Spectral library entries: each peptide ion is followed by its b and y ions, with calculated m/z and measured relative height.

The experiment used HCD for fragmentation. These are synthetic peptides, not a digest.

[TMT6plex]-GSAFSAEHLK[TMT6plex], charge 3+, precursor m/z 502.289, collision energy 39
489.360 100% [y2]
376.276 94% [y1]
879.441 47% [b7]
445.261 40% [b3]
313.713 37% [y3++]
679.361 37% [b5]
750.398 33% [b6]
592.329 27% [b4]
626.419 22% [y3]
508.754 11% [b8++]
374.224 8% [b2]
755.461 6% [y4]
287.192 3% [b1]
826.498 3% [y5]

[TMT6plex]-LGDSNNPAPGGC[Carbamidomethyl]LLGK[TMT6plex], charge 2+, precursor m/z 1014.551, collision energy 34
1030.592 100% [y8]
515.303 78% [b3]
830.421 68% [b6]
998.510 56% [b8]
433.297 52% [y2]
1198.682 37% [y10]
716.378 23% [b5]
343.254 21% [b1]
376.276 21% [y1]
546.381 21% [y3]
927.473 13% [b7]
659.465 10% [y4]
602.335 9% [b4]
515.799 8% [y8++]
876.517 8% [y6]
400.276 7% [b2]
933.539 7% [y7]
1101.629 7% [y9]
819.496 6% [y5]
1513.799 6% [y13]
599.844 4% [y10++]
1312.724 4% [y11]
1152.585 3% [b10]
1209.606 2% [b11]
1369.637 2% [b12]
1482.721 2% [b13]
1595.805 2% [b14]
1426.767 1% [y12]
1685.848 1% [y15]

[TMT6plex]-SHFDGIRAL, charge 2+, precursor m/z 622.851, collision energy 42
529.346 100% [y5]
387.193 42% [b5++]
716.357 42% [b4]
454.261 31% [b2]
317.202 21% [b1]
358.682 21% [b4++]
773.378 19% [b5]
791.441 11% [y7]
601.330 10% [b3]
928.500 9% [y8]
521.785 8% [b7++]
644.373 8% [y6]
886.462 7% [b6]
359.240 5% [y3]
132.102 4% [y1]
203.139 3% [y2]
464.754 3% [y8++]
443.735 2% [b6++]
557.304 2% [b8++]

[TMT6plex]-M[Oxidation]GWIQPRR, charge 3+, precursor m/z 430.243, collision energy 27
428.273 100% [y3]
175.119 57% [y1]
456.762 55% [y7++]
620.306 55% [b3]
214.640 27% [y3++]
733.390 25% [b4]
557.805 23% [b7++]
278.669 16% [y4++]
335.211 16% [y5++]
434.227 11% [b2]
861.449 5% [b5]
377.206 2% [b1]

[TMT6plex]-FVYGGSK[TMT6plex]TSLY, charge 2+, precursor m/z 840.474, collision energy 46
377.239 100% [b1]
476.307 43% [b2]
639.370 16% [b3]
696.392 11% [b4]
753.413 10% [b5]
840.445 8% [b6]
1041.578 8% [y8]
182.081 3% [y1]
599.355 3% [b7++]
649.879 2% [b8++]
927.535 2% [y6]
1204.641 2% [y9]

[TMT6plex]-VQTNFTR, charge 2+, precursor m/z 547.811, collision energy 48
175.119 100% [y1]
329.239 70% [b1]
457.297 68% [b2]
672.388 53% [b4]
558.345 39% [b3]
276.167 13% [y2]
423.235 10% [y3]
766.384 10% [y6]
537.278 9% [y4]
638.326 9% [y5]
819.456 4% [b5]

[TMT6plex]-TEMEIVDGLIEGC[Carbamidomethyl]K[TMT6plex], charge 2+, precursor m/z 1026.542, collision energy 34
1005.560 100% [y7]
1047.523 89% [b7]
720.344 85% [b4]
593.328 75% [y3]
833.428 56% [b5]
722.370 50% [y4]
460.260 49% [b2]
932.496 34% [b6]
835.455 32% [y5]
1120.587 32% [y8]
376.276 31% [y1]
1219.655 30% [y9]
591.301 28% [b3]
331.218 26% [b1]
1104.544 21% [b8]
1217.629 21% [b9]
1332.740 18% [y10]
536.306 17% [y2]
1330.713 12% [b10]
1461.782 10% [y11]
948.539 9% [y6]
1459.755 9% [b11]
1592.823 6% [y12]
1721.865 3% [y13]

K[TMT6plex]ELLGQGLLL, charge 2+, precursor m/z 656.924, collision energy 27
478.292 100% [b7++]
534.834 59% [b8++]
245.186 22% [y2]
713.476 19% [b4]
591.376 18% [b9++]
1068.661 16% [b8]
600.392 15% [b3]
955.582 12% [y9]
449.782 11% [b6++]
898.556 11% [b6]
770.497 7% [b5]
487.308 5% [b2]
385.752 4% [b5++]
415.292 3% [y4]
543.350 2% [y5]
358.270 1% [y3]

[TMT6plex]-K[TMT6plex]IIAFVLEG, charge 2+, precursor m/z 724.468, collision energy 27
686.952 100% [b8++]
622.431 83% [b7++]
565.889 77% [b6++]
516.354 26% [b5++]
1130.770 8% [b6]
442.820 7% [b4++]
318.166 6% [y3]
1031.702 4% [b5]
813.596 3% [b3]
884.633 3% [b4]
1243.854 3% [b7]
205.082 2% [y2]
587.428 2% [b1]
700.512 2% [b2]
417.234 1% [y4]

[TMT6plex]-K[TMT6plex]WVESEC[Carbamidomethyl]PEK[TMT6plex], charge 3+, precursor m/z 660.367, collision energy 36
602.371 100% [y3]
376.276 55% [y1]
501.313 51% [b4++]
689.365 50% [b7++]
609.350 48% [b6++]
762.402 36% [y4]
387.257 34% [b2++]
436.792 27% [b3++]
978.476 24% [y6]
544.829 23% [b5++]
505.318 20% [y2]
1107.519 20% [y7]
301.689 19% [y3++]
294.218 13% [b1++]
1217.693 12% [b6]
587.428 11% [b1]
1001.618 11% [b4]
891.444 9% [y5]
381.704 8% [y4++]
773.507 8% [b2]
802.413 7% [b9++]
872.576 7% [b3]
1206.587 7% [y8]
1392.667 7% [y9]
1088.651 5% [b5]
1377.724 5% [b7]

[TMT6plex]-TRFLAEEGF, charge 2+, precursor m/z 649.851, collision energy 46
166.086 100% [y1]
223.108 29% [y2]
331.218 16% [b1]
374.239 16% [b4++]
409.758 16% [b5++]
474.279 16% [b6++]
487.319 14% [b2]
818.509 13% [b5]
747.471 12% [b4]
947.551 12% [b6]
634.387 7% [b3]

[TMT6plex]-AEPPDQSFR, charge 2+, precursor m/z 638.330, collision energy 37
430.250 100% [b2]
537.278 89% [y4]
846.410 83% [y7]
739.382 49% [b5]
301.207 36% [b1]
175.119 30% [y1]
527.303 17% [b3]
749.358 8% [y6]
867.441 8% [b6]
954.473 8% [b7]
975.453 8% [y8]
1101.541 6% [b8]
322.187 5% [y2]
409.219 5% [y3]
652.305 5% [y5]
423.709 4% [y7++]
375.182 2% [y6++]